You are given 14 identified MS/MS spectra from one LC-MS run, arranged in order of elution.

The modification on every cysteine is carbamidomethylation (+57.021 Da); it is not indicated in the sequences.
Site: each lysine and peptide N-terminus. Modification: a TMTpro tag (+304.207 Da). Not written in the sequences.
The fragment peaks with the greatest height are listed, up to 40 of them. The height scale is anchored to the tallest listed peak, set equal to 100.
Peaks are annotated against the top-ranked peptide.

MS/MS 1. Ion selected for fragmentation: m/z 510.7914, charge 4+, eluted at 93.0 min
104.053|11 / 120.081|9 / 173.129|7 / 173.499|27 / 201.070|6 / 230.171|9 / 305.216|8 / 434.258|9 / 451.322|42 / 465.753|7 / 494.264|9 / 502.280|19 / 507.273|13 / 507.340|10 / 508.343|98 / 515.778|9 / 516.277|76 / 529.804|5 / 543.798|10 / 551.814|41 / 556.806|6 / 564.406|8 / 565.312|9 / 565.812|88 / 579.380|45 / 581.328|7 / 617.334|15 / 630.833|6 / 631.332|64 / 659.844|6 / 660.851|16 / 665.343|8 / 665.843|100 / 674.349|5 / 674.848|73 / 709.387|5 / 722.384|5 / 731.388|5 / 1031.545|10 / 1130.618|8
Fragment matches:
* 104.053 = imm M
* 305.216 = whole tag
* 451.322 = y1
* 465.753 = b6^2
* 507.273 = b7-18^2
* 508.343 = y2
* 516.277 = b7^2
* 556.806 = b8-18^2
* 565.812 = b8^2
* 579.380 = y3
* 631.332 = b9^2
* 665.843 = b10-18^2
* 674.848 = b10^2
* 722.384 = b11-18^2
* 731.388 = b11^2
* 1031.545 = b7
* 1130.618 = b8
Assignment: RPGEEGTVMSLAGK
Certainty: almost certain, 99%
Modified residues: only the fixed ones
Protein: Mitochondrial import receptor subunit TOM40 homolog (Tomm40, Q9QYA2)
Location: 240-253

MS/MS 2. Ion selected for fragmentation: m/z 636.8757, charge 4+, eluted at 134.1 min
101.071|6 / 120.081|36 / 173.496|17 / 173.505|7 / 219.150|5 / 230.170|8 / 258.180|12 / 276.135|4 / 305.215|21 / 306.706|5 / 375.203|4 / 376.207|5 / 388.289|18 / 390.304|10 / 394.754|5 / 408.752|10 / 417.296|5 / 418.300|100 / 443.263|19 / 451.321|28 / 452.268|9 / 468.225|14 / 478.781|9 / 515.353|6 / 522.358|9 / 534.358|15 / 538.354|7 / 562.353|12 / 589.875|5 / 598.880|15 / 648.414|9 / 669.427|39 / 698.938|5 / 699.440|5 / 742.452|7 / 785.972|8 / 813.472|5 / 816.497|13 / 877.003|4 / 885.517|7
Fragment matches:
* 120.081 = imm F
* 305.215 = whole tag
* 390.304 = a1
* 418.300 = b1
* 451.321 = y1
* 515.353 = b2
* 534.358 = y4^2
* 538.354 = y2
* 562.353 = int. EK
* 589.875 = y5-18^2
* 598.880 = y5^2
* 648.414 = y6^2
* 669.427 = b4
* 698.938 = y7^2
* 699.440 = y7^2 iso1
* 742.452 = y8^2
* 785.972 = y9^2
* 816.497 = b5
* 885.517 = b6-18
Assignment: LPPGFSASSTVEKPSK
Certainty: almost certain, 99%
Modified residues: only the fixed ones
Protein: Nuclear pore complex protein Nup155 (Nup155, Q99P88)
Location: 392-407

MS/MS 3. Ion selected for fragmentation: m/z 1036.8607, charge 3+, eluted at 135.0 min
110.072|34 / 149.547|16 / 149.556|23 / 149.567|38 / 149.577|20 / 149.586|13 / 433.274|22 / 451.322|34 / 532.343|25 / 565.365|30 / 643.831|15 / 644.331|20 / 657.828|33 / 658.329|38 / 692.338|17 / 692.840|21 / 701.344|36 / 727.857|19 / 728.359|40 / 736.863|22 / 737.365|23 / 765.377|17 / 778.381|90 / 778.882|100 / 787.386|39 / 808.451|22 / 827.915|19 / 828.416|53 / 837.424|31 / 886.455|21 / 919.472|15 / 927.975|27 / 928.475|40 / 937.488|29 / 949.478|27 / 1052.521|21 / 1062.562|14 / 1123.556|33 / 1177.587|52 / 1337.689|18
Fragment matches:
* 110.072 = imm H
* 433.274 = b1
* 451.322 = y1
* 532.343 = b2
* 565.365 = y2
* 657.828 = b8^2
* 658.329 = b8^2 iso1
* 692.338 = b9-18^2
* 692.840 = b9-18^2 iso1
* 701.344 = b9^2
* 727.857 = b10-18^2
* 736.863 = b10^2
* 737.365 = b10^2 iso1
* 778.381 = b11-18^2
* 778.882 = b11-18^2 iso1
* 787.386 = b11^2
* 808.451 = y4
* 827.915 = b12-18^2
* 886.455 = b13^2
* 927.975 = b14-18^2
* 928.475 = b14-18^2 iso1
* 937.488 = y5
* 949.478 = b5
* 1052.521 = y6
* 1062.562 = b6
* 1123.556 = y7
* 1177.587 = b7
* 1337.689 = y9
Assignment: QVCQELDHSATVVTIADENENK
Certainty: almost certain, 99%
Modified residues: only the fixed ones
Protein: Lymphocyte antigen 75 (Ly75, Q60767)
Location: 1562-1583

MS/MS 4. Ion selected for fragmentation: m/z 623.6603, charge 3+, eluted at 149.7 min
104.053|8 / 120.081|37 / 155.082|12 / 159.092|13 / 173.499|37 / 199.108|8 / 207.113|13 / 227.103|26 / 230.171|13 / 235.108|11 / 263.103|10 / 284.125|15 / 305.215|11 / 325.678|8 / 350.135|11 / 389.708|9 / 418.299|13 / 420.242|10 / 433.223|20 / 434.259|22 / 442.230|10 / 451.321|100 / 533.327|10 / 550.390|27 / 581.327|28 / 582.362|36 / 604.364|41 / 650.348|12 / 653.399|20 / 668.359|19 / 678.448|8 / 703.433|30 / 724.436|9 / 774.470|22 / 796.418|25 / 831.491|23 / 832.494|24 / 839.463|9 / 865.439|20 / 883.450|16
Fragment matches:
* 104.053 = imm M
* 120.081 = imm F
* 207.113 = int. FS-28
* 235.108 = int. FS
* 263.103 = int. FD
* 305.215 = whole tag
* 350.135 = int. SFD
* 434.259 = b1
* 451.321 = y1
* 581.327 = b2
* 582.362 = y2
* 650.348 = b3-18
* 653.399 = y3
* 668.359 = b3
* 724.436 = y4
* 796.418 = b4
* 839.463 = y5
* 865.439 = b5-18
* 883.450 = b5
Assignment: EFSQSFDAAMK
Certainty: almost certain, 99%
Modified residues: only the fixed ones
Protein: Ubiquitin carboxyl-terminal hydrolase isozyme L5 (Uchl5, Q9WUP7)
Location: 116-126
Likely also present: DLAVAGPEMQVK, charge 3, m/z 622.70; its peaks: b2 533.327, y2 550.390, b3 604.364, y3 678.448, b4 703.433, b5 774.470, b6 831.491

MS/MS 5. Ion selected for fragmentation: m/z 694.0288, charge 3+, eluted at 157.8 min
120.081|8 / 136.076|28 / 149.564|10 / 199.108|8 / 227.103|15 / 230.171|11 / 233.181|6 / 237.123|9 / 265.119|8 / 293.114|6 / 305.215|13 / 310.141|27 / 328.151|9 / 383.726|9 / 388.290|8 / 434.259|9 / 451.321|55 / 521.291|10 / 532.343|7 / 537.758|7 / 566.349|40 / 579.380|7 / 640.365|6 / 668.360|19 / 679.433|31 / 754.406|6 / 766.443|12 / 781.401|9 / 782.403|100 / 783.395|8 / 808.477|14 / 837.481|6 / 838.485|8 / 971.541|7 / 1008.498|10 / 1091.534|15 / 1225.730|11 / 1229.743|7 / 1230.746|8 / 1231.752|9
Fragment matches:
* 120.081 = imm F
* 136.076 = imm Y
* 199.108 = int. PE-28
* 227.103 = int. PE
* 237.123 = int. TY-28
* 265.119 = int. TY
* 293.114 = int. YE
* 305.215 = whole tag
* 310.141 = int. PET-18
* 328.151 = int. PET
* 434.259 = b1
* 451.321 = y1
* 521.291 = b2
* 566.349 = y2
* 640.365 = a3
* 668.360 = b3
* 679.433 = y3
* 754.406 = a4
* 782.403 = b4
* 808.477 = y4
* 971.541 = y5
* 1008.498 = b6
* 1091.534 = b7-18
Assignment: ESFNPETYELDK
Certainty: almost certain, 99%
Modified residues: only the fixed ones
Protein: Selenide, water dikinase 1 (Sephs1, Q8BH69)
Location: 5-16

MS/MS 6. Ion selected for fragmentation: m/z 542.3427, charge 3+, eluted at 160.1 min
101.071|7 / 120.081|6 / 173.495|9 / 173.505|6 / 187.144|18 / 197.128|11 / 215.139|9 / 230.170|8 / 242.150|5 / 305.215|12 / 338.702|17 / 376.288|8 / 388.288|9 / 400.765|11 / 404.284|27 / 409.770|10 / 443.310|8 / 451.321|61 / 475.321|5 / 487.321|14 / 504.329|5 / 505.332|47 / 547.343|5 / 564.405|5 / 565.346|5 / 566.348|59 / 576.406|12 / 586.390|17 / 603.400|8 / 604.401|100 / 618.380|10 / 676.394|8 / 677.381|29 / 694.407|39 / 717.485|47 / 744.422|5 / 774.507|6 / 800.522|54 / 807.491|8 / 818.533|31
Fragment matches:
* 101.071 = imm Q
* 187.144 = int. LT-28
* 197.128 = int. LT-18
* 215.139 = int. LT
* 242.150 = int. LQ
* 305.215 = whole tag
* 338.702 = y3-18^2
* 376.288 = a1
* 404.284 = b1
* 451.321 = y1
* 487.321 = b2-18
* 505.332 = b2
* 566.348 = y2
* 576.406 = a3
* 586.390 = b3-18
* 604.401 = b3
* 676.394 = y3-18
* 677.381 = y3-17
* 694.407 = y3
* 717.485 = b4
* 800.522 = b5-18
* 807.491 = y4
* 818.533 = b5
Assignment: VTVLTLQDK
Certainty: almost certain, 99%
Modified residues: only the fixed ones
Protein: SUMO-activating enzyme subunit 2 (Uba2, Q9Z1F9)
Location: 457-465

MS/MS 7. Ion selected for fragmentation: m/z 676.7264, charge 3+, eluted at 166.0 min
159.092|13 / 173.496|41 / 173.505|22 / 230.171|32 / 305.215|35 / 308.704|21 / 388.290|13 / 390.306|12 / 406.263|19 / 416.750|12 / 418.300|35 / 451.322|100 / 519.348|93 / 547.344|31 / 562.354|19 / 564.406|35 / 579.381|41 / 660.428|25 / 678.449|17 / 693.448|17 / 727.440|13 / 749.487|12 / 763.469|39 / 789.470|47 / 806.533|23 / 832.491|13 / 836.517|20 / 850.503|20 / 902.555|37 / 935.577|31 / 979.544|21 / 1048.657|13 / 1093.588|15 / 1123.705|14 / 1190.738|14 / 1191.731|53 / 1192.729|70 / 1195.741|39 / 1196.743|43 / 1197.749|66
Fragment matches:
* 305.215 = whole tag
* 406.263 = b1
* 451.322 = y1
* 519.348 = b2
* 562.354 = y2-17
* 579.381 = y2
* 678.449 = y3
* 749.487 = y4
* 763.469 = b4
* 832.491 = b5-18
* 836.517 = y5
* 850.503 = b5
* 979.544 = b6
* 1093.588 = b7
Assignment: TLPFSENVSAVQK
Certainty: almost certain, 99%
Modified residues: only the fixed ones
Protein: Serine/threonine-protein kinase N2 (Pkn2, Q8BWW9)
Location: 21-33

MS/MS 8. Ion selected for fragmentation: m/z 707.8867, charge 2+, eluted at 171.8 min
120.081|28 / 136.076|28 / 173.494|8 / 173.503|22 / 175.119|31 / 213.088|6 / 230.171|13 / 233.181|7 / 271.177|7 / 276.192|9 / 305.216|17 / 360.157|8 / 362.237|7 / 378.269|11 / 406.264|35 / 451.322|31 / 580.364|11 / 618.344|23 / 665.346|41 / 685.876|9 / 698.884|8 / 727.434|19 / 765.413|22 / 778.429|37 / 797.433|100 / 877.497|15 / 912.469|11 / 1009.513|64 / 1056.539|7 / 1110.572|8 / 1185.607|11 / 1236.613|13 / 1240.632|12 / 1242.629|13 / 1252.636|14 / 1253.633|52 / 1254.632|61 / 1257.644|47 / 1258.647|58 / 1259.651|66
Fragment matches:
* 120.081 = imm F
* 175.119 = y1
* 271.177 = y2-17
* 305.216 = whole tag
* 360.157 = int. PDF
* 378.269 = a1
* 406.264 = b1
* 618.344 = b3
* 698.884 = prec-18^2
* 765.413 = b4
* 797.433 = y7
* 1009.513 = y9
* 1056.539 = b7
Assignment: TPDFFGSALR
Certainty: almost certain, 99%
Modified residues: only the fixed ones
Protein: Integrin alpha-5 (Itga5, P11688)
Location: 455-464

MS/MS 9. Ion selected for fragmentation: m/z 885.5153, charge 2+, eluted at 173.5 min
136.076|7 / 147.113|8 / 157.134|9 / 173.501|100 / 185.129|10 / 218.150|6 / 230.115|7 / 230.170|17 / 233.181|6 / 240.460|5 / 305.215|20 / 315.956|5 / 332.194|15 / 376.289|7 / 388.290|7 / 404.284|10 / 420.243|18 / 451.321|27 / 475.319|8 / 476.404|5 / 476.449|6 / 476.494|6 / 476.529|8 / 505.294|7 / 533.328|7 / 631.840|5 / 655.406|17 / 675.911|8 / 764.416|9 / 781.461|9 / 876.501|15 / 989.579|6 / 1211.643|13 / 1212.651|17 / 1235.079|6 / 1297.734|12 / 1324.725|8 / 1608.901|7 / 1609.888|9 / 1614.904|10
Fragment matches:
* 305.215 = whole tag
* 376.289 = a1
* 404.284 = b1
* 451.321 = y1
* 475.319 = b2
* 781.461 = y4
* 876.501 = b6
* 989.579 = b7
Assignment: VAGCLALGCIK
Certainty: almost certain, 99%
Modified residues: only the fixed ones
Protein: Rho family-interacting cell polarization regulator 1 (Ripor1, Q68FE6)
Location: 1151-1161

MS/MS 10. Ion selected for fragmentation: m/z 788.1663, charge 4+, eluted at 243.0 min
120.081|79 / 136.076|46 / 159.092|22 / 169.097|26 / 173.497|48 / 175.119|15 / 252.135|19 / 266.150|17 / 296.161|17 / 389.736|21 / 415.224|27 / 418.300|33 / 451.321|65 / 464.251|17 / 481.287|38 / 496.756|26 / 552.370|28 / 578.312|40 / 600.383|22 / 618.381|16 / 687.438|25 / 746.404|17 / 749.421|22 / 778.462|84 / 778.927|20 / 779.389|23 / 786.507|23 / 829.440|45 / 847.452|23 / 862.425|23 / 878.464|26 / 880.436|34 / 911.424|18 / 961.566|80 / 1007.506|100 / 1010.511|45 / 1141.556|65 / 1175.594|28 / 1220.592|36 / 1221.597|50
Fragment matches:
* 136.076 = imm Y
* 159.092 = imm W
* 266.150 = int. APP
* 296.161 = int. PPT
* 389.736 = y4^2
* 451.321 = y1
* 464.251 = int. PPTPA
* 552.370 = y2
* 578.312 = b3
* 746.404 = b5
* 778.462 = y4
* 829.440 = b6-18
* 847.452 = b6
* 1010.511 = b7
* 1141.556 = b8
* 1220.592 = b9-18
* 1221.597 = b9-18 iso1
Assignment: GSEPATYMPVSVAPPTPAWQPETK
Certainty: highly likely, 90%
Modified residues: only the fixed ones
Protein: La-related protein 1 (Larp1, Q6ZQ58)
Location: 263-286
Likely also present: LAEMEEPALLPGENIK, charge 3, m/z 788.11; its peaks: b3 618.381, b4 749.421, b5 878.464, y6 961.566, b6 1007.506, b8 1175.594

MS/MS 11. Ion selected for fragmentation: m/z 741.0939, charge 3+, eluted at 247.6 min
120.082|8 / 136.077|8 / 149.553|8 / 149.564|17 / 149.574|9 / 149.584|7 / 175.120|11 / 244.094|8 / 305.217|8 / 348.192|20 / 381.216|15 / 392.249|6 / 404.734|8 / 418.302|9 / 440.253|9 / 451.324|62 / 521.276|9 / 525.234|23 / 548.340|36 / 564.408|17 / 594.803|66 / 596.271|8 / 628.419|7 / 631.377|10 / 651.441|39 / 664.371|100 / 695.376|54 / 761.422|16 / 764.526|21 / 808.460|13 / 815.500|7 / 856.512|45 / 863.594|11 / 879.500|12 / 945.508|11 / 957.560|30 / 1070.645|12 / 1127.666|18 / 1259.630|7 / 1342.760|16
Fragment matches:
* 305.217 = whole tag
* 418.302 = b1
* 451.324 = y1
* 525.234 = int. PPSNE
* 564.408 = y2
* 596.271 = int. PPSNEA
* 651.441 = y3
* 664.371 = b3
* 761.422 = b4
* 764.526 = y4
* 863.594 = y5
* 945.508 = b6
* 1259.630 = b9
Assignment: LMDPPSNEAVVLSIK
Certainty: almost certain, 99%
Modified residues: only the fixed ones
Protein: ATP-dependent DNA/RNA helicase DHX36 (Dhx36, Q8VHK9)
Location: 651-665

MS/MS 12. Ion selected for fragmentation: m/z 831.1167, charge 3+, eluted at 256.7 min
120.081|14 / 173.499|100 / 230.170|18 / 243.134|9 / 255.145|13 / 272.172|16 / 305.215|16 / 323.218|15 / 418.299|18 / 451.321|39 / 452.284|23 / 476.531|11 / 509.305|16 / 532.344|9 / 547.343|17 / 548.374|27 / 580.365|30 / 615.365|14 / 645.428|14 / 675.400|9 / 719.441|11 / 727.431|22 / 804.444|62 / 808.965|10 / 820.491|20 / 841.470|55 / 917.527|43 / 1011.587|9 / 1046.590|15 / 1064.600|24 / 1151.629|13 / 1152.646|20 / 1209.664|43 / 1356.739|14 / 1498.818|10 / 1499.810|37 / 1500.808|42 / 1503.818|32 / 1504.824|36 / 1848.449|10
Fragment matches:
* 120.081 = imm F
* 243.134 = int. EL
* 305.215 = whole tag
* 418.299 = b1
* 451.321 = y1
* 547.343 = b2
* 580.365 = y2
* 675.400 = b3
* 727.431 = y3
* 804.444 = b4
* 841.470 = y4
* 917.527 = b5
* 1011.587 = y6
* 1046.590 = b6-18
* 1064.600 = b6
* 1151.629 = b7
Assignment: LEQELFSGGNTGINFEK
Certainty: almost certain, 99%
Modified residues: only the fixed ones

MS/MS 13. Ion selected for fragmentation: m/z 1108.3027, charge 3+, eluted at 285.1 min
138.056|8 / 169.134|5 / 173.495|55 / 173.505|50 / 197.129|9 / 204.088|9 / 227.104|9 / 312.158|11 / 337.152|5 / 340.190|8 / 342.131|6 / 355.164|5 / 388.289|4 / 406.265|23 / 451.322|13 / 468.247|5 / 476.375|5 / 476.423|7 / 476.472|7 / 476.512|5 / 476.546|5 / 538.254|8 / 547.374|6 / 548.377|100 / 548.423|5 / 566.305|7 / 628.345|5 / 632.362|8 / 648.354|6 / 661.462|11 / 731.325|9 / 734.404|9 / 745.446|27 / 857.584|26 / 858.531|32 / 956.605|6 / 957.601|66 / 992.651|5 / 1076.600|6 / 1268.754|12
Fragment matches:
* 169.134 = int. VP-28
* 197.129 = int. VP
* 227.104 = int. PE
* 312.158 = int. PVD
* 337.152 = int. EQP-18
* 340.190 = int. PEL
* 342.131 = int. DPE
* 355.164 = int. EQP
* 406.265 = b1
* 451.322 = y1
* 468.247 = int. PELQ
* 538.254 = int. PVDPE
* 548.377 = y2
* 632.362 = b3
* 661.462 = y3
* 745.446 = b4
* 857.584 = y5
* 858.531 = b5
* 957.601 = b6
* 1268.754 = b9
Assignment: TPELIVPVDPELQPSTSTEQPVIPK
Certainty: highly likely, 90%
Modified residues: only the fixed ones
Protein: Mediator of DNA damage checkpoint protein 1 (Mdc1, Q5PSV9)
Location: 1056-1080

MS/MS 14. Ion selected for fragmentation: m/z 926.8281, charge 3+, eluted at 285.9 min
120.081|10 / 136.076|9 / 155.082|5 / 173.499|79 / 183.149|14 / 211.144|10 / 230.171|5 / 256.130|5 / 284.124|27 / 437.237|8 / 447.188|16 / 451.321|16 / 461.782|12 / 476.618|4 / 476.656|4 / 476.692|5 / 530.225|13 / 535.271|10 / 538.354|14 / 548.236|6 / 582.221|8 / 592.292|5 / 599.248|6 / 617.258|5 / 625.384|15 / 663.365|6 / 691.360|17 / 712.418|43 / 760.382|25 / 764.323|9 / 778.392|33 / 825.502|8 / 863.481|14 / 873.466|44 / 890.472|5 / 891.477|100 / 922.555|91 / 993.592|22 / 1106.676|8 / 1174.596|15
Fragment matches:
* 120.081 = imm F
* 136.076 = imm Y
* 155.082 = int. PG
* 183.149 = int. IP-28
* 211.144 = int. IP
* 284.124 = int. PGE
* 447.188 = int. PGEY
* 451.321 = y1
* 461.782 = y6^2
* 535.271 = b2
* 538.354 = y2
* 548.236 = int. PGEYT
* 592.292 = b3
* 625.384 = y3
* 663.365 = a4
* 691.360 = b4
* 712.418 = y4
* 760.382 = b5-18
* 778.392 = b5
* 825.502 = y5
* 863.481 = a6
* 873.466 = b6-18
* 891.477 = b6
* 922.555 = y6
* 993.592 = y7
* 1106.676 = y8
* 1174.596 = b9
Assignment: DDGVSIPGEYTSFLAPISSSK
Certainty: almost certain, 99%
Modified residues: only the fixed ones
Protein: Protein arginine N-methyltransferase 5 (Prmt5, Q8CIG8)
Location: 459-479

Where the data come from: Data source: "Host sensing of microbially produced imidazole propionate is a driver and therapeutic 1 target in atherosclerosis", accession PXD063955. The sample originates from Mus musculus. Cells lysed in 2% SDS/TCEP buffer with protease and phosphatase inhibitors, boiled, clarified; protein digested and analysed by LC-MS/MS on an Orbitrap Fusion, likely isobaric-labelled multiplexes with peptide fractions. The proteins underwent trypsin digestion. Fragmentation was carried out by HCD, with Orbitrap Fusion as the instrument.